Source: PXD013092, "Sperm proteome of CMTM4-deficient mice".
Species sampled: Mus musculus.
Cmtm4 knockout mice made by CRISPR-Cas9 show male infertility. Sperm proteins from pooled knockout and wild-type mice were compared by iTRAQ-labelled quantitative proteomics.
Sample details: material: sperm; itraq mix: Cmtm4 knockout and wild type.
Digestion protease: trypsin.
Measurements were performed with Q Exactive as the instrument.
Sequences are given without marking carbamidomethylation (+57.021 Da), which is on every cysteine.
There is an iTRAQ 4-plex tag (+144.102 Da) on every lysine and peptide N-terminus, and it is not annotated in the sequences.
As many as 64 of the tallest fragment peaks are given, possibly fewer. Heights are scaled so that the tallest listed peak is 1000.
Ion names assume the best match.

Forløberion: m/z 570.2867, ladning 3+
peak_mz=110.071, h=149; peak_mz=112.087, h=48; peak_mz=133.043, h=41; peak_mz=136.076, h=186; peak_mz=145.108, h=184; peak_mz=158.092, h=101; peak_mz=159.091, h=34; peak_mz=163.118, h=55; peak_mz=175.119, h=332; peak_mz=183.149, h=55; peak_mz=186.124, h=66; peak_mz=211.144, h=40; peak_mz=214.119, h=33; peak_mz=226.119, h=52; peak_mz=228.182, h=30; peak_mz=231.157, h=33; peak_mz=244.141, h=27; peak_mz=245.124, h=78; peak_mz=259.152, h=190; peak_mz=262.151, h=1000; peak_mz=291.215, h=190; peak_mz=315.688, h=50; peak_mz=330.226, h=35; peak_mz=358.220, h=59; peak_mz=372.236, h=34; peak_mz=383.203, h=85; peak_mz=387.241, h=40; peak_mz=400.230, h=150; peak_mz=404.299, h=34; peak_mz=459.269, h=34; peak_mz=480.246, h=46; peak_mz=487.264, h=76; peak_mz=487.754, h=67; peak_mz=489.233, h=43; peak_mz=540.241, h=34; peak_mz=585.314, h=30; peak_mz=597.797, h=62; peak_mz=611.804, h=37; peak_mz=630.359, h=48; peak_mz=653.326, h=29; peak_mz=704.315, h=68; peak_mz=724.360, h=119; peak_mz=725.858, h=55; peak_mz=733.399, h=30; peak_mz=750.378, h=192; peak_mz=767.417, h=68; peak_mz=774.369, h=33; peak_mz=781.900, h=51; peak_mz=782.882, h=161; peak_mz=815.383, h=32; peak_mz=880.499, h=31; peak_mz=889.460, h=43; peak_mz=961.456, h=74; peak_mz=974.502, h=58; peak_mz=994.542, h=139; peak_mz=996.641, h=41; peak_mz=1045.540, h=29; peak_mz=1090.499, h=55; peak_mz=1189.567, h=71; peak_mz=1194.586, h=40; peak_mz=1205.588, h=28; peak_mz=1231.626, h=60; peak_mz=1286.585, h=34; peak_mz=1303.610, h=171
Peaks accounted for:
112.087  R-NH3 immonium
133.043  C(cam) immonium
136.076  Y immonium
145.108  cleaved tag
158.092  y1-NH3
175.119  y1
183.149  internal-PL-CO
211.144  internal-PL
231.157  a1
244.141  y2-H2O
245.124  y2-NH3
259.152  b1
262.151  y2
330.226  a2
358.220  b2
459.269  a3
480.246  b7++
487.264  b3
489.233  internal-PLYD
540.241  y4
585.314  b9++
611.804  y10++
653.326  y5
704.315  b5
724.360  b11++
725.858  y12++
750.378  y6
889.460  y7-NH3
1045.540  y9-NH3
Likeliest peptide: NVECGVRPLYDSR
ID confidence: confident, 99%
PTMs: only the fixed ones | Monoisotopic mass: 1707.8484 Da | Mass error: -5.9 ppm | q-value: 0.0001 | Protein's organism: Mus musculus | Observed mass: 1707.838 Da | Cleavage: one end was not made by the enzyme